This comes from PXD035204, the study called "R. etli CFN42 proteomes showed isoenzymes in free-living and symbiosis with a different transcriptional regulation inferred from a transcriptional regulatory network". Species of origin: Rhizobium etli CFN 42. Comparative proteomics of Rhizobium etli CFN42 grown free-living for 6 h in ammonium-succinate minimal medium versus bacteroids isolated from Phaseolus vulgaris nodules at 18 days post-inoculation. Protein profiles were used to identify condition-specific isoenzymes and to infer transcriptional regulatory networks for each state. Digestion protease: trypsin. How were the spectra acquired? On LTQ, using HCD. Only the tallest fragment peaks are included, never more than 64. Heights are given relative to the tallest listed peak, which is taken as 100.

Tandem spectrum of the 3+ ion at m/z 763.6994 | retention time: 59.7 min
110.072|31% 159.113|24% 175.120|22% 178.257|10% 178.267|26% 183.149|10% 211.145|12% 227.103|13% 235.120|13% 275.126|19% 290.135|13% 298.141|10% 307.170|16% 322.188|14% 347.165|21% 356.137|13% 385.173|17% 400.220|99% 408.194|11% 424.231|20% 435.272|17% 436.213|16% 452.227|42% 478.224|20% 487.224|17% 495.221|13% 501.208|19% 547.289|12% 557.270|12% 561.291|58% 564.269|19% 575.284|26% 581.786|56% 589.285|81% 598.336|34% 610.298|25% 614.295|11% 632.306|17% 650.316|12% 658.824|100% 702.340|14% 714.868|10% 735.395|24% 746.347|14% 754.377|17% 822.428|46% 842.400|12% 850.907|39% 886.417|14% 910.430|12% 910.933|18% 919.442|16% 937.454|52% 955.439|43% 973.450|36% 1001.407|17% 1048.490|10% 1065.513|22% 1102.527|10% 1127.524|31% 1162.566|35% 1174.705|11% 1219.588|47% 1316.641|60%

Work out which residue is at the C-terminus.
R, that is, arginine.

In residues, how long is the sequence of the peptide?
20 residues in total.

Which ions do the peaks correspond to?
{"y11++": 658.824, "b5": 589.285, "y11": 1316.641, "a5": 561.291, "y9++": 581.786, "y7": 937.454, "y10": 1219.588, "y6": 822.428, "b9-H2O": 955.439, "b4": 452.227, "y15++": 850.907, "b9": 973.450, "y9": 1162.566, "y4": 598.336, "imm(H)": 110.072, "b11": 1127.524, "y10++": 610.298, "y5": 735.395, "a2": 159.113, "y8": 1065.513, "y1": 175.120, "a4": 424.231, "b9-H2O++": 478.224, "internal-HH": 275.126, "b11++": 564.269, "y16-H2O++ iso1": 910.933, "b9++": 487.224, "y3": 435.272, "internal-PEAS": 385.173, "y16++": 919.442, "y12++": 702.340, "b8": 886.417, "y2": 322.188, "internal-HP": 235.120, "internal-PE": 227.103, "internal-PGPQD": 495.221, "y16-H2O++": 910.430, "y11-NH3++": 650.316, "y15-NH3++": 842.400, "b7++": 408.194, "b3-NH3": 298.141, "y8-NH3": 1048.490}

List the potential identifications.
SVQHHPEASPGPQDSHYLFR (near certain, 99%)